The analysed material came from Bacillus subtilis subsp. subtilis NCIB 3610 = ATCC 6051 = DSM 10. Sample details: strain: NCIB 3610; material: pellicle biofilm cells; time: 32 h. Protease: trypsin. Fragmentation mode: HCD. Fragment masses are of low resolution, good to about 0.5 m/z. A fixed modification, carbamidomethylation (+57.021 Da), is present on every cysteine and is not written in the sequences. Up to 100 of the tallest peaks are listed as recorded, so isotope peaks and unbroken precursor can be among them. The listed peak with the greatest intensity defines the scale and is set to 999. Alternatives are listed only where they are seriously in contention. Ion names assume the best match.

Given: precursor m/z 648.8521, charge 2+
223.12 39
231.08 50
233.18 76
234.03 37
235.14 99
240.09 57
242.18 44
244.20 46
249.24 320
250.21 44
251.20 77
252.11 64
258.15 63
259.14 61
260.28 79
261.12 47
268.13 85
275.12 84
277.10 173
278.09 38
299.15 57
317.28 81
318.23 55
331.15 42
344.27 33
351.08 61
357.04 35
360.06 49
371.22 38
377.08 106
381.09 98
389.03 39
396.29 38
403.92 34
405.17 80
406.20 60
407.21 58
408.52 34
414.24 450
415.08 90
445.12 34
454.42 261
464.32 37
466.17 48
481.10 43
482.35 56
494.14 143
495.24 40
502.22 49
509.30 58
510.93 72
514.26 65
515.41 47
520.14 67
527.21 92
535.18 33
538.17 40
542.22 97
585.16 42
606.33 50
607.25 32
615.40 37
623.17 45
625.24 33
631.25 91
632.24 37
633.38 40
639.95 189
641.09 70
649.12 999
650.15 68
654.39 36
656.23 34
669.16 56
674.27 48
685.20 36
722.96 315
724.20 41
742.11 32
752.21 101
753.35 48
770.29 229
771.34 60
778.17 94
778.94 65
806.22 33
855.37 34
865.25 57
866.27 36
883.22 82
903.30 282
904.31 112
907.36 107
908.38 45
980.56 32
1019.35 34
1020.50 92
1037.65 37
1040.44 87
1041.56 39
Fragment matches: 249.24: a2; 260.28: y2; 277.10: b2; 299.15: y3-H2O; 317.28: y3; 414.24: y4; 415.08: y4 M+1; 445.12: y8-H2O^2; 454.42: y8^2; 527.21: b4 or y5; 639.95: p-H2O^2; 656.23: y6; 770.29: b6 or y7; 855.37: a7; 907.36: y8; 908.38: y8 M+1; 980.56: b8; 1019.35: b9-H2O; 1020.50: y9
Possible sequences:
1) EFIHNEIPGIK (confidence 0.99)
PTMs: none
Calculated mass: 1295.6874 Da
Bond coverage: 6 of 10
Protein: Bifunctional homocysteine S-methyltransferase/5,10-methylenetetrahydrofolate reductase (yitJ, O06745)
Protein positions: 529-539
Species: Bacillus subtilis
Neutral mass: 1295.690 Da